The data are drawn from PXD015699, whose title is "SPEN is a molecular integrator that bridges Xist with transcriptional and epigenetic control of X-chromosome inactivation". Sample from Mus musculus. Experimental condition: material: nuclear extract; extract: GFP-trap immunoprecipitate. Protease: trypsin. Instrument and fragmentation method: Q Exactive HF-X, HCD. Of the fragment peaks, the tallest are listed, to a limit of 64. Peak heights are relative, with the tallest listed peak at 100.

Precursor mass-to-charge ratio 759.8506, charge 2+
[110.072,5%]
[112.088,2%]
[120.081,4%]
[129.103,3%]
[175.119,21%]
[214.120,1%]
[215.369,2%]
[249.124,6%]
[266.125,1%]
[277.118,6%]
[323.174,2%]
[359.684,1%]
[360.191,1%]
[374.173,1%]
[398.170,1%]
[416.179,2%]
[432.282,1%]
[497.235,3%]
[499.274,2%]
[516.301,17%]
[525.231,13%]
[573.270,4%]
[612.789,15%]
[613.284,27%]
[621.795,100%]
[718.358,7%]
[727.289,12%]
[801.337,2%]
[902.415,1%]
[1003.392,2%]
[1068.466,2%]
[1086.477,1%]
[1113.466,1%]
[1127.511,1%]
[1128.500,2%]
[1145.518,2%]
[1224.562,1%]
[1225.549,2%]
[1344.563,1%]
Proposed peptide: FEPPQSDSDGQRR
Confidence in the match: good, 90%
Chemical formula: C62H95N21O24
Monoisotopic mass: 1517.6859 Da
Error: +0.5 ppm
Explained intensity: 86%
Protein: U2 snRNP-associated SURP motif-containing protein (U2surp, Q6NV83)
Protein positions: 231-243
Measured neutral mass: 1517.687 Da
Residues whose order the peaks leave open: F1-E2, P4-D7, S8-D9, G10-R12
What each peak is:
175.12,y1
516.30,y4
718.36,y6
359.68,y6^2+
1145.52,y10
573.27,y10^2+
621.80,y11^2+
277.12,b2
374.17,b3
801.34,b7
1003.39,b9
1344.56,b12
499.27,y4-NH3
902.42,y8-H2O
1127.51,y10-H2O
1128.50,y10-NH3
1224.56,y11-H2O
1225.55,y11-NH3
612.79,y11-H2O^2+
613.28,y11-NH3^2+
249.12,a2
323.17,PPQ internal
525.23,PPQSD internal
112.09,R-NH3 immonium
120.08,F immonium